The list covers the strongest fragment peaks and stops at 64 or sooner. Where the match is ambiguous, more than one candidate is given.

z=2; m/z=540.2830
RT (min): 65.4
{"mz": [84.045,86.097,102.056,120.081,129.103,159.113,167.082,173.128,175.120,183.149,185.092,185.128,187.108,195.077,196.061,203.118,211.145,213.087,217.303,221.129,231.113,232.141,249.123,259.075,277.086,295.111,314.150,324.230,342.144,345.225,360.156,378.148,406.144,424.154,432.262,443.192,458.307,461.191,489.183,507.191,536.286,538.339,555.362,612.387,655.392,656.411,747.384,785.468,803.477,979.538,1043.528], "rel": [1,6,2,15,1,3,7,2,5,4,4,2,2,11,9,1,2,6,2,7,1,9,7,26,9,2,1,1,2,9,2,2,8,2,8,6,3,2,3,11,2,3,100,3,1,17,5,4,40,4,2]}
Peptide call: EM(ox)FTPILGR - 99%
Mods: oxidation on M2; Calculated monoisotopic mass: 1078.5481 Da; Precursor error: +3.1 ppm; Explained intensity: 78%; Bonds covered: 7 of 8; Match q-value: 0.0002; From protein: Endoplasmic reticulum metallopeptidase 1 (ERMP1, Q7Z2K6); Protein positions: 604-612; Organism: Homo sapiens; Precursor neutral mass: 1078.551 Da
Ion assignments:
84.045  imm E-H2O
86.097  imm L/I
102.056  a1
120.081  imm F
175.120  y1
183.149  internal PI-CO
211.145  internal PI
213.087  b2-CH4SO
221.129  internal FT-CO
231.113  internal FT-H2O
232.141  y2
249.123  internal FT
259.075  b2-H2O
277.086  b2
295.111  internal M(ox)F
324.230  internal PIL
345.225  y3
360.156  b3-CH4SO
406.144  b3-H2O
424.154  b3
458.307  y4
507.191  b4-H2O
538.339  y5-NH3
555.362  y5
656.411  y6
785.468  y7-H2O
803.477  y7

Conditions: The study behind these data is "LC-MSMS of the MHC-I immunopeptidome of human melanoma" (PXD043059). Sample source (organism): Homo sapiens. Sample conditions: extract: MHC class I immunoprecipitated peptides. No protease was used to prepare these peptides. MS used: orbitrap.